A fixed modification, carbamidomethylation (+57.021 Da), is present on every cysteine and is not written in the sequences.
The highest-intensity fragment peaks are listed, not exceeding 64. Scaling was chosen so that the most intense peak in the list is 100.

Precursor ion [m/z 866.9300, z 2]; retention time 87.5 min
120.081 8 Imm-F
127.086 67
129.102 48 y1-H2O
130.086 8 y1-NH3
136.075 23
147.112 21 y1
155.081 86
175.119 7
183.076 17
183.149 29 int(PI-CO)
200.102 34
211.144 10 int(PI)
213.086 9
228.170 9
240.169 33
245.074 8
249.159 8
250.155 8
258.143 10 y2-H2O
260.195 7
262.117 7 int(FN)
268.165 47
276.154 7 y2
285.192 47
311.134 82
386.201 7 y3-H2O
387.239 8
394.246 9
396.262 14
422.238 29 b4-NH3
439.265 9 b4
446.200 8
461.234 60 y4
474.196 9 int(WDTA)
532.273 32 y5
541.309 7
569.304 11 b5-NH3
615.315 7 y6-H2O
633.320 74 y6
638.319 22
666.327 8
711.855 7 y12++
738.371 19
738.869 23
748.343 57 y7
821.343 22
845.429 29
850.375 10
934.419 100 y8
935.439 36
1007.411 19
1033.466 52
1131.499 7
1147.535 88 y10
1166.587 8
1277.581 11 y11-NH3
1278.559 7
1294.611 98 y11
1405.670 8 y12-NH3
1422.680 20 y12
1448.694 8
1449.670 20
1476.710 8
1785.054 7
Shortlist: {"[+43.0058]-GPIKFNVWDTAGQEK": "likely, 75%", "GPIK[+43.0058]FNVWDTAGQEK": "unlikely, 10%"}
Source protein: GTP-binding nuclear protein Ran (RAN, P62826)

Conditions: Species of origin: Homo sapiens. Sample details: material: cultured cells; fraction: HILIC fraction 11. For digestion, trypsin was used. Fragment ions were generated by HCD.